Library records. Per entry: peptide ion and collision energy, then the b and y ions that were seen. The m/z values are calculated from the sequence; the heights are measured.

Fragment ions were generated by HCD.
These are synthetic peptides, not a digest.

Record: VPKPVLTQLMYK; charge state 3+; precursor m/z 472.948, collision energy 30
147.113;23.0 "y1", 197.128;28.0 "b2", 310.176;42.0 "y2", 325.223;8.0 "b3", 422.276;6.0 "b4", 441.217;33.0 "y3", 521.345;29.0 "b5", 546.810;38.0 "y9 2+", 554.301;50.0 "y4", 610.857;18.0 "y10 2+"
634.429;22.0 "b6", 659.384;20.0 "y11 2+", 682.359;32.0 "y5", 735.476;3.0 "b7", 783.407;62.0 "y6", 863.535;6.0 "b8", 896.491;21.0 "y7", 995.559;7.0 "y8", 1092.612;100.0 "y9"

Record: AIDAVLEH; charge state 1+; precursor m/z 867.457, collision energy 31
156.077;90.0 "y1", 185.128;8.0 "b2", 285.119;42.0 "y2", 300.155;50.0 "b3", 371.193;100.0 "b4", 398.203;74.0 "y3", 470.261;92.0 "b5", 497.272;20.0 "y4", 568.309;20.0 "y5", 583.345;21.0 "b6"
683.336;11.0 "y6", 712.388;11.0 "b7"

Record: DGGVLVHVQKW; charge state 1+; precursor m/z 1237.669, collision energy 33
230.077;6.0 "b3", 329.146;30.0 "b4", 333.192;7.0 "y2", 442.230;35.0 "b5", 461.251;7.0 "y3", 541.298;24.0 "b6", 560.319;6.0 "y4", 678.357;100.0 "b7", 697.378;45.0 "y5", 777.425;55.0 "b8"
796.446;8.0 "y6", 905.484;22.0 "b9", 909.531;5.0 "y7", 1033.579;17.0 "b10", 1122.642;7.0 "y10"

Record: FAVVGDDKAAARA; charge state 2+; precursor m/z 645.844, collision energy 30
219.113;78.0 "b2", 246.156;2.0 "y2", 317.193;4.0 "y3", 318.181;75.0 "b3", 351.698;3.0 "y7 2+", 388.230;6.0 "y4", 417.250;8.0 "b4", 437.723;21.0 "y9 2+", 459.267;14.0 "y5", 487.257;72.0 "y10 2+"
487.751;22.0 "b10 2+", 536.791;60.0 "y11 2+", 572.309;31.0 "y12 2+", 587.362;17.0 "y6", 601.320;4.0 "b12 2+", 702.389;17.0 "y7", 817.416;17.0 "y8", 832.420;3.0 "b8", 874.438;100.0 "y9", 973.506;57.0 "y10"
974.494;21.0 "b10", 1072.575;20.0 "y11"

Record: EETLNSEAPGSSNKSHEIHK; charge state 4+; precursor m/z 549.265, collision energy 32
147.113;5.0 "y1", 259.092;4.0 "b2", 284.172;10.0 "y2", 360.140;3.0 "b3", 397.256;4.0 "y3", 440.893;51.0 "y12 3+", 464.572;4.0 "y13 3+", 473.224;3.0 "b4", 526.298;2.0 "y4", 540.283;3.0 "y9 2+"
583.799;7.0 "y10 2+", 587.267;4.0 "b5", 612.310;23.0 "y11 2+", 660.836;100.0 "y12 2+", 663.357;4.0 "y5", 674.299;5.0 "b6", 696.355;21.0 "y13 2+", 750.389;4.0 "y6", 760.876;4.0 "y14 2+", 803.342;4.0 "b7"
804.392;7.0 "y15 2+", 861.414;5.0 "y16 2+", 878.484;2.0 "y7", 992.527;1.0 "y8"

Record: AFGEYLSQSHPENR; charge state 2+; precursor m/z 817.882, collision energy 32
175.119;9.0 "y1", 219.113;17.0 "b2", 276.134;18.0 "b3", 289.162;24.0 "y2", 405.177;15.0 "b4", 418.204;3.0 "y3", 477.723;11.0 "y8 2+", 515.257;100.0 "y4", 534.265;12.0 "y9 2+", 568.240;6.0 "b5"
615.797;13.0 "y10 2+", 652.316;24.0 "y5", 680.318;4.0 "y11 2+", 681.324;5.0 "b6", 708.829;13.0 "y12 2+", 739.348;36.0 "y6", 782.363;7.0 "y13 2+", 867.407;23.0 "y7", 896.415;2.0 "b8", 954.439;81.0 "y8"
1067.523;41.0 "y9", 1120.506;8.0 "b10", 1230.586;27.0 "y10", 1346.601;2.0 "b12", 1359.629;5.0 "y11", 1416.650;20.0 "y12"

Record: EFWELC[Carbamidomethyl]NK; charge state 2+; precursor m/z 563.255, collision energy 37
147.113;14.0 "y1", 261.156;69.0 "y2", 277.118;12.0 "b2", 421.186;100.0 "y3", 463.198;5.0 "b3", 534.270;83.0 "y4", 592.240;2.0 "b4", 663.313;66.0 "y5", 849.392;31.0 "y6"

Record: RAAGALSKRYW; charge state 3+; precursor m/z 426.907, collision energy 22
370.198;1.0 "y5 2+", 427.241;100.0 "b5", 540.325;1.0 "b6", 739.389;2.0 "y5"

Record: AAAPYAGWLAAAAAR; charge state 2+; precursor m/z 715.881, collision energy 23
143.081;4.0 "b2", 214.119;5.0 "b3", 246.156;1.0 "y2", 311.171;1.0 "b4", 317.193;2.0 "y3", 388.230;2.0 "y4", 459.267;3.0 "y5", 474.235;3.0 "b5", 530.305;7.0 "y6", 545.272;8.0 "b6"
602.293;2.0 "b7", 609.325;100.0 "y12 2+", 643.389;7.0 "y7", 644.844;25.0 "y13 2+", 788.373;2.0 "b8", 829.468;3.0 "y8", 886.489;11.0 "y9", 901.457;2.0 "b9", 957.526;5.0 "y10", 1120.590;2.0 "y11"
1217.643;5.0 "y12"

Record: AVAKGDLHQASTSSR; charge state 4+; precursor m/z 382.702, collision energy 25
171.113;25.0 "b2", 175.095;6.0 "y3 2+", 175.119;10.0 "y1", 225.619;5.0 "y4 2+", 242.150;3.0 "b3", 262.151;40.0 "y2", 307.503;7.0 "b9 3+", 349.183;100.0 "y3", 368.683;2.0 "y7 2+", 396.722;8.0 "b8 2+"
429.553;11.0 "y12 3+", 437.212;5.0 "y8 2+", 450.231;43.0 "y4", 453.232;62.0 "y13 3+", 460.751;37.0 "b9 2+", 486.255;25.0 "y14 3+", 493.754;10.0 "y9 2+", 496.270;48.0 "b10 2+", 537.263;15.0 "y5", 539.786;25.0 "b11 2+"
542.293;14.0 "b6", 551.268;4.0 "y10 2+", 579.779;34.0 "y11 2+", 590.309;2.0 "b12 2+", 608.300;10.0 "y6", 643.826;5.0 "y12 2+", 655.377;4.0 "b7", 679.345;2.0 "y13 2+", 736.358;6.0 "y7", 792.436;6.0 "b8"

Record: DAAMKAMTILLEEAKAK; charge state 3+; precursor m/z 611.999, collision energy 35
147.113;36.0 "y1", 187.071;42.0 "b2", 218.150;19.0 "y2", 258.108;38.0 "b3", 338.187;3.0 "y6 2+", 346.245;22.0 "y3", 389.149;10.0 "b4", 394.729;24.0 "y7 2+", 410.688;7.0 "b8 2+", 417.282;36.0 "y4"
451.271;18.0 "y8 2+", 467.230;7.0 "b9 2+", 507.813;2.0 "y9 2+", 517.244;7.0 "b5", 523.772;6.0 "b10 2+", 546.325;52.0 "y5", 558.337;1.0 "y10 2+", 580.314;2.0 "b11 2+", 588.281;15.0 "b6", 659.376;5.0 "y12 2+"
675.367;100.0 "y6", 719.321;14.0 "b7", 723.423;9.0 "y13 2+", 788.451;90.0 "y7", 788.944;5.0 "y14 2+", 820.369;43.0 "b8", 824.462;7.0 "y15 2+", 844.442;6.0 "b16 2+", 901.535;38.0 "y8", 933.453;37.0 "b9"
1014.619;4.0 "y9", 1046.537;12.0 "b10", 1115.667;4.0 "y10"

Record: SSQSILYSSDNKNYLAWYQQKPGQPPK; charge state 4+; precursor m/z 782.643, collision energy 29
147.113;6.0 "y1", 175.071;19.0 "b2", 244.166;20.0 "y2", 303.130;9.0 "b3", 341.218;100.0 "y3", 376.227;2.0 "y7 2+", 390.162;18.0 "b4", 469.277;2.0 "y4", 503.246;5.0 "b5", 504.285;2.0 "y9 2+"
526.298;2.0 "y5", 585.817;17.0 "y10 2+", 616.330;2.0 "b6", 623.351;65.0 "y6", 649.348;6.0 "y16 3+", 678.857;15.0 "y11 2+", 687.362;5.0 "y17 3+", 714.375;16.0 "y12 2+", 725.704;2.0 "y18 3+", 751.446;19.0 "y7"
754.715;6.0 "y19 3+", 770.917;10.0 "y13 2+", 779.393;2.0 "b7", 783.726;26.0 "y20 3+", 794.368;2.0 "b14 2+", 838.080;27.0 "y21 3+", 852.449;4.0 "y14 2+", 866.425;2.0 "b8", 875.775;36.0 "y22 3+", 879.505;14.0 "y8"
909.470;11.0 "y15 2+", 913.469;9.0 "y23 3+", 942.480;13.0 "y24 3+", 979.468;6.0 "b17 2+", 985.166;3.0 "y25 3+", 994.486;4.0 "b26 3+", 1007.563;14.0 "y9", 1030.539;6.0 "y17 2+", 1088.053;3.0 "y18 2+", 1131.569;6.0 "y19 2+"
1170.627;16.0 "y10", 1175.085;13.0 "y20 2+", 1256.616;7.0 "y21 2+", 1310.622;2.0 "b12", 1313.158;3.0 "y22 2+", 1356.706;9.0 "y11", 1427.743;7.0 "y12", 1540.827;2.0 "y13"